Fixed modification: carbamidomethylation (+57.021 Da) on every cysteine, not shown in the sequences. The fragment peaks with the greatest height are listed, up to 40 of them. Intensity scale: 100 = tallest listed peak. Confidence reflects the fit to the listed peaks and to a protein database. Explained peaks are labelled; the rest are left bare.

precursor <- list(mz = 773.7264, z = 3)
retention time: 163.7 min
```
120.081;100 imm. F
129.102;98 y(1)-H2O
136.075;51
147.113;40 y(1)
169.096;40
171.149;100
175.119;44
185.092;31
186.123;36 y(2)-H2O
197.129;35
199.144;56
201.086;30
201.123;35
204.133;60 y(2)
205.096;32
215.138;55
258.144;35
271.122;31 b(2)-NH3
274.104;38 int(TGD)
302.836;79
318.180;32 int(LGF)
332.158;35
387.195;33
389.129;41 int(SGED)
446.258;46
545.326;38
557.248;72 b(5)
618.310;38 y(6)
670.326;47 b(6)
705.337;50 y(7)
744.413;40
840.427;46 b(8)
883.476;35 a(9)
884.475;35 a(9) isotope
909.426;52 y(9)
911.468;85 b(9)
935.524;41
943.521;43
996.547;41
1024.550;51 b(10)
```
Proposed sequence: MRPGDILGALTGDLGFSGEDIGK, 90%
Modified residues: none
Molecular formula: C100H163N27O34S
Calculated mass: 2318.1576 Da
Precursor error: -0.1 ppm
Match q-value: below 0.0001
Protein match: ATP-dependent RNA helicase DbpA (dbpA, B4EU48)
Species: Proteus mirabilis
Order taken from the database: M1-D5, L7-G8, T11-L14, G15-F16, G18-I21

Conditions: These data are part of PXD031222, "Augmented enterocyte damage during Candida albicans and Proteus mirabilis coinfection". The study covers Candida albicans and Proteus mirabilis HI4320. The study asks why coinfection of enterocytes with Candida albicans and Proteus mirabilis causes more host cell damage than either microbe alone. For proteomics, P. mirabilis was grown in plain cell culture medium (KBM) or in Candida-conditioned KBM (CCM) for 5 h. Bacterial pellets (proteome) and supernatants (secretome) were analysed to compare hemolysin HpmA abundance. Experimental condition: strain: HI4320; medium: KBM cell culture medium; treatment: none (unconditioned medium); time: 5 h. Digestion enzyme: trypsin. The data come from Q Exactive HF.